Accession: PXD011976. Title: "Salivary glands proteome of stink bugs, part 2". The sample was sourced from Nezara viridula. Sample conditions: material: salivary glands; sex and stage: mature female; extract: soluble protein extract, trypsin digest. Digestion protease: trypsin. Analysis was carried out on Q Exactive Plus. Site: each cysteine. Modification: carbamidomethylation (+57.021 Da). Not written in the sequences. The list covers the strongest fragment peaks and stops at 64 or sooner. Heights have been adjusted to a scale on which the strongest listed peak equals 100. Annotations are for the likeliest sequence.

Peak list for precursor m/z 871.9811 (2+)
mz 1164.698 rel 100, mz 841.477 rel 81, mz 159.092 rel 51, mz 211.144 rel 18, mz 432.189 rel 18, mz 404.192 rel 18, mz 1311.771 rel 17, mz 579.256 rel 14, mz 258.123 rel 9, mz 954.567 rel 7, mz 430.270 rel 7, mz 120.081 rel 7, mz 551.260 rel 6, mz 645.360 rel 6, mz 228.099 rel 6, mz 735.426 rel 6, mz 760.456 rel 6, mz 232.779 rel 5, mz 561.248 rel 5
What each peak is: 430.27 (y4) | 645.36 (y6 +TN) | 841.48 (y8 +PV) | 954.57 (y9 +I) | 1164.70 (y11 +PL) | 1311.77 (y12 +F) | 432.19 (b4) | 579.26 (b5 +F) | 228.10 (b3-H2O) | 561.25 (b5-H2O) | 404.19 (a4) | 551.26 (a5) | 211.14 (int PL) | 258.12 (int AW) | 120.08 (Imm-F) | 159.09 (Imm-W)
Assignment: SSAWFPLIPVTNPVSK [90%]
Calculated mass: 1741.9403 Da
Precursor error: +4.2 ppm
Explained intensity: 96%
Bonds covered: 6 of 15
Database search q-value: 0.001
Residues the ladder does not order: S1-W4, P6-L7, P9-V10, T11-N12, P13-K16